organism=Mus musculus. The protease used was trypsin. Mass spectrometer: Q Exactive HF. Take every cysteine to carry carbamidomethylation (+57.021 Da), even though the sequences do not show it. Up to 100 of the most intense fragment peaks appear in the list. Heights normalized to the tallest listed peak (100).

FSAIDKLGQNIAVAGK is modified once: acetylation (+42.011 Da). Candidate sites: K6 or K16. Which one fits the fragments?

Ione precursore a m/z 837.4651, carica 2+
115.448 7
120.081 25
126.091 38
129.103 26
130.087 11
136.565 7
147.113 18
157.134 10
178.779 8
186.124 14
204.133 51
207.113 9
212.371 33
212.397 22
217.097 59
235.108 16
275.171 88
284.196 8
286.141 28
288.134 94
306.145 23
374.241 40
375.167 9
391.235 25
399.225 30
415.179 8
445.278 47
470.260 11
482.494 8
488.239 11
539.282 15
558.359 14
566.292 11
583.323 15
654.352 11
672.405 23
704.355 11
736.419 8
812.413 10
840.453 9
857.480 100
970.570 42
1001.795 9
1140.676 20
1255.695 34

Placement on K6 fits y2 at 204.133, y3 at 275.171 and y9 at 857.480; placement on K16 does not. With the modification at K6, the peptide reads FSAIDK(ac)LGQNIAVAGK.

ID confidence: almost certain
Peak identities:
imm F	120.081
imm K(ac)-NH3	126.091
y1-H2O	129.103
y1-NH3	130.087
y1	147.113
y2-H2O	186.124
y2	204.133
a2	207.113
b2-H2O	217.097
b2	235.108
y3	275.171
int. K(ac)L	284.196
int. DK(ac)	286.141
b3-H2O	288.134
b3	306.145
y4	374.241
int. IDK(ac)	399.225
y5	445.278
int. AIDK(ac)	470.260
y6	558.359
y7	672.405
b6	704.355
y9-NH3	840.453
y9	857.480
y10	970.570
y11	1140.676
y12	1255.695